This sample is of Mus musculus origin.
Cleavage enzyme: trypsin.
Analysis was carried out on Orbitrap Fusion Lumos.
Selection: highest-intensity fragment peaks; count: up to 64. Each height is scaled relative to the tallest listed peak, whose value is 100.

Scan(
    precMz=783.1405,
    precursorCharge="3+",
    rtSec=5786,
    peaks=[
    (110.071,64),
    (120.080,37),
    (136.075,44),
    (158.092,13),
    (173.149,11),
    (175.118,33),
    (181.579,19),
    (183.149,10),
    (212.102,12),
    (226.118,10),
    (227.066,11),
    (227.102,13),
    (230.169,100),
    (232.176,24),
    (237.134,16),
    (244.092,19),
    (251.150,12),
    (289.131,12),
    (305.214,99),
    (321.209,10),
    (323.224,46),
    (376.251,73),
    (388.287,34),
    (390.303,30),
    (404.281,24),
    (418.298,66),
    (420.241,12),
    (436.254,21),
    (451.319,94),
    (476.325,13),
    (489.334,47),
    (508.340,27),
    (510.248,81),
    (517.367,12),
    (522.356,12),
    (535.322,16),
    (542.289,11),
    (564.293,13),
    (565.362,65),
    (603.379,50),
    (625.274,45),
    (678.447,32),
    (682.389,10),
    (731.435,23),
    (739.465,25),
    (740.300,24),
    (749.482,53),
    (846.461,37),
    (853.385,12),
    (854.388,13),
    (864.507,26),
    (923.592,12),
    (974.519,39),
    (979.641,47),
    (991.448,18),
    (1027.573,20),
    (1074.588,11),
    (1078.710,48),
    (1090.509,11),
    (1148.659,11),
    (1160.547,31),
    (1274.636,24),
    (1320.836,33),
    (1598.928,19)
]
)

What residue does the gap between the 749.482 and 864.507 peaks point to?
gap=115.025; residue=asparagine (N) with deamidation; residue mass=115.027

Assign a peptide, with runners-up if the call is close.
(tmtpro)-LK(tmtpro)EVLEYN(deam)ALGGK(tmtpro)
Reliability: 0.99
Alternatives: none

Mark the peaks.
  136.075 imm. Y
  305.214 cleaved tag
  390.303 a1
  418.298 b1
  451.319 y1
  508.340 y2
  565.362 y3
  678.447 y4
  749.482 y5
  864.507 y6
  979.641 b3
  1027.573 y7
  1078.710 b4
  1320.836 b6
  1598.928 b8

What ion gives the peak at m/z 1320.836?
m/z 1320.836, ion b6, the first 6 residues (LKEVLE), charge 1+.

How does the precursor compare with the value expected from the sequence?
The theoretical m/z is 783.1400, which gives an error of +0.7 ppm.

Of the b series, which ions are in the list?
b1, b3, b4, b6 and b8.